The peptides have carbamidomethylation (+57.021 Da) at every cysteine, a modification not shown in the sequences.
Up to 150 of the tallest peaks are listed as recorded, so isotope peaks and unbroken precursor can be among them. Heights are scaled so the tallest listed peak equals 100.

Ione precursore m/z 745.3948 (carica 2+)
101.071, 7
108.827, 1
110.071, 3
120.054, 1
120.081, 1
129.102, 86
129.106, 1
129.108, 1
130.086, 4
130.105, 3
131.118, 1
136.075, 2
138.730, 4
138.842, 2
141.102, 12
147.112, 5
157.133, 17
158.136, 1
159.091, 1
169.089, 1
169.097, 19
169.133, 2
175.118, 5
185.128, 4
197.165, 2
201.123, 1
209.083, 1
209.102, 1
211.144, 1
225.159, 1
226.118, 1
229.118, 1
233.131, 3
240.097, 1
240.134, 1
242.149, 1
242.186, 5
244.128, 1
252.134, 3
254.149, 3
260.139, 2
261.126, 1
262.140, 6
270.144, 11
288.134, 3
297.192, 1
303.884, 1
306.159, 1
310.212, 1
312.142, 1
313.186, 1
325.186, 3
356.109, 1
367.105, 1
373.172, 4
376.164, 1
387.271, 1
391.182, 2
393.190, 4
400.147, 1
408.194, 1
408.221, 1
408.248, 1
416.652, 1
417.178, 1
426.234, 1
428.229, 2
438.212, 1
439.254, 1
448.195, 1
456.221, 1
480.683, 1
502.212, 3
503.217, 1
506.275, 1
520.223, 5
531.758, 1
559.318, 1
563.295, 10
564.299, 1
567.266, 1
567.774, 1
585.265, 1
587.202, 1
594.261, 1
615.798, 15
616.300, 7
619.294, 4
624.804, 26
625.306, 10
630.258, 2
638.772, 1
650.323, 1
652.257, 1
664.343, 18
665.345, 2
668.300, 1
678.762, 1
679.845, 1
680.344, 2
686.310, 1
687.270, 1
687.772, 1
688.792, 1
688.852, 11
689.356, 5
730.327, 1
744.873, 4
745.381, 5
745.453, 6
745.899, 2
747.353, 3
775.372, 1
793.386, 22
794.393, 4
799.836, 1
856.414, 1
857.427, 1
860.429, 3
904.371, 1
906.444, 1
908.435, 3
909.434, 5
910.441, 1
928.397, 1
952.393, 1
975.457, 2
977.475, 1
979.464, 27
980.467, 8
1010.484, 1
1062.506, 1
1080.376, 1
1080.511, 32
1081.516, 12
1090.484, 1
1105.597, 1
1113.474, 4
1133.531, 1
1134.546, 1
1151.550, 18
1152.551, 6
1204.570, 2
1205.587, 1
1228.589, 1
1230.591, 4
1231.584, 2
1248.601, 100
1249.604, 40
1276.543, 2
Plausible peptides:
- IKPATWETGISMR, probability 99%
Formula: C66H108N18O19S
Theoretical neutral mass: 1488.7759 Da
Explained intensity: 63%
Cleavages seen: 12 of 12
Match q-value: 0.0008
Protein: Neuropilin-1 (NRP1, O14786)
Precursor neutral mass: 1488.775 Da
Peak annotations:
mz,ion
1248.601,y11
1249.604,y11+i
1080.511,y9
979.464,y8
624.804,y11^2
793.386,y7
169.097,int(PA)
1151.550,y10
664.343,y6
615.798,y11-H2O^2
1081.516,y9+i
141.102,int(PA-CO)
270.144,int(PAT)
688.852,y12^2
625.306,y11^2+i
563.295,y5
980.467,y8+i
616.300,y11-H2O^2+i
1152.551,y10+i
689.356,y12^2+i
242.186,b2
175.118,y1
794.393,y7+i
393.190,y3
1230.591,y11-H2O
288.134,int(TW)
252.134,int(PAT-H2O)
665.345,y6+i
260.139,int(TW-CO)
1231.584,y11-H2O+i
680.344,y12-NH3^2
531.758,y9-H2O^2
1062.506,y9-H2O
506.275,y4
456.221,int(PATW)
585.265,int(PATWE)
686.310,int(PATWET)
225.159,b2-NH3
376.164,y3-NH3
1133.531,y10-H2O
159.091,immonium W
201.123,int(IS)
679.845,y12-H2O^2
417.178,int(TWE)
775.372,y7-H2O
306.159,y2
297.192,int(KPA)
564.299,y5+i

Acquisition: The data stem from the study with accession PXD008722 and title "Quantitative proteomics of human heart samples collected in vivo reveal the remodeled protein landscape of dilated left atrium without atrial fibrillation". Source organism: Homo sapiens. Conditions of this sample: material: right atrium biopsy; clinical group: mitral valve regurgitation; fraction: 2. The digestion used trypsin. Spectra were recorded on Q Exactive using HCD fragmentation.